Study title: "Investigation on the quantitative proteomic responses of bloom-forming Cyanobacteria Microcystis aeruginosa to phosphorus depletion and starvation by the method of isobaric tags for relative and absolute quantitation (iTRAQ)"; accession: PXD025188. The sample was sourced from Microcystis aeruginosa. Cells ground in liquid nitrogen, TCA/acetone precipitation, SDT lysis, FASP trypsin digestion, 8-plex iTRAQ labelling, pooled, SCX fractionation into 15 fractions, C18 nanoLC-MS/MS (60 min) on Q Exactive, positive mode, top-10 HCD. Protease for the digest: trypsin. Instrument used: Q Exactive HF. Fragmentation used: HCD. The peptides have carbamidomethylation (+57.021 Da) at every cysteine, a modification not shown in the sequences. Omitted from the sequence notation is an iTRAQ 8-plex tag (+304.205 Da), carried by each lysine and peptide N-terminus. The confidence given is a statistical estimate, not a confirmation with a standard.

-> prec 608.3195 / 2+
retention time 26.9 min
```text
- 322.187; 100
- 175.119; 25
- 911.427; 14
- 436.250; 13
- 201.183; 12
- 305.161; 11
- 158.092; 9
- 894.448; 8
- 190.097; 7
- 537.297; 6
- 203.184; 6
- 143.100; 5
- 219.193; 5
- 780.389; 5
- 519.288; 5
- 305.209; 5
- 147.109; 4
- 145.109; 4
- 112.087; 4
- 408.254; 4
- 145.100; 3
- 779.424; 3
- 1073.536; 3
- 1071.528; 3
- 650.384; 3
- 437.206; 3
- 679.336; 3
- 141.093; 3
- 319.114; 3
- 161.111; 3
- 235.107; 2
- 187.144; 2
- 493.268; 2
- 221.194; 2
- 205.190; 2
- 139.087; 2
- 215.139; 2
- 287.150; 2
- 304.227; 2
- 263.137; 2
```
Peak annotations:
  175.119 y1
  322.187 y2
  437.206 y3
  679.336 y5
  780.389 y6
  436.250 b1
  537.297 b2
  650.384 b3
  779.424 b4
  894.448 b5
  158.092 y1-NH3
  305.161 y2-NH3
  519.288 b2-H2O
  408.254 a1
  187.144 internal TI-CO
  215.139 internal TI
  112.087 imm(R-NH3)
  305.209 tag ion
Top candidate: MTIEDFR
Match probability: 99%
Elemental formula: C46[13C]7H86N13[15N]O16S
Precursor mass error: -2.3 ppm
Bonds covered: 6 of 6
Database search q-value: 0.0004
Source protein: UDP-glucuronate decarboxylase (rfbB, B0JWF6)
Stretches of unproven order: none